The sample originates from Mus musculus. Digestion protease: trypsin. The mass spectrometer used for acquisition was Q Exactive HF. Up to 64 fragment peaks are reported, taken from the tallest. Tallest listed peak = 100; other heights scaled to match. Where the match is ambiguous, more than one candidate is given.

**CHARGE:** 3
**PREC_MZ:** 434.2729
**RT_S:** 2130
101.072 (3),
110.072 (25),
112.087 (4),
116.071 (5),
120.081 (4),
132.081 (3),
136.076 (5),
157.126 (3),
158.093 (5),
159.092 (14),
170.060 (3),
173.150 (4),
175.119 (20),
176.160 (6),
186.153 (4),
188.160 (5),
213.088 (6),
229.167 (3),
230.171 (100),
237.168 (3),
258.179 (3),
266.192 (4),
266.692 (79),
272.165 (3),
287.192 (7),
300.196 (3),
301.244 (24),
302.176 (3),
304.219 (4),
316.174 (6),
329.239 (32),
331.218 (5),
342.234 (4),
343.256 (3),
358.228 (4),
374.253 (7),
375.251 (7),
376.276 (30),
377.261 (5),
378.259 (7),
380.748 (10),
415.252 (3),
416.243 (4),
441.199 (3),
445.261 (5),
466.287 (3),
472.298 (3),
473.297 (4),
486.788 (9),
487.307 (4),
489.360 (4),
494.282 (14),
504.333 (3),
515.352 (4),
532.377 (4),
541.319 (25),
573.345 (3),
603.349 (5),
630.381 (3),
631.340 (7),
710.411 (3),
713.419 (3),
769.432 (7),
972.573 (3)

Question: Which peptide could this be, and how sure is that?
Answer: (tmt)-VPDLDK(tmt)R (prob. 85%)

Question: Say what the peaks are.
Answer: imm. R-NH3 = 112.087; y1-NH3 = 158.093; y1 = 175.119; tag ion = 230.171; y2-NH3²⁺ = 258.179; y2²⁺ = 266.692; a1 = 301.244; b1 = 329.239; y4²⁺ = 380.748; internal PDLD = 441.199; y6²⁺ = 486.788; y2-NH3 = 515.352; y2 = 532.377; b3 = 541.319; y3-NH3 = 630.381; b5 = 769.432; y6 = 972.573

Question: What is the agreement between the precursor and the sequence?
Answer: The theoretical m/z is 434.2712, which gives an error of +4.0 ppm.

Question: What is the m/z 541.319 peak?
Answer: The annotation at m/z 541.319 is b3, which stands for the first 3 residues (VPD), charge 1+.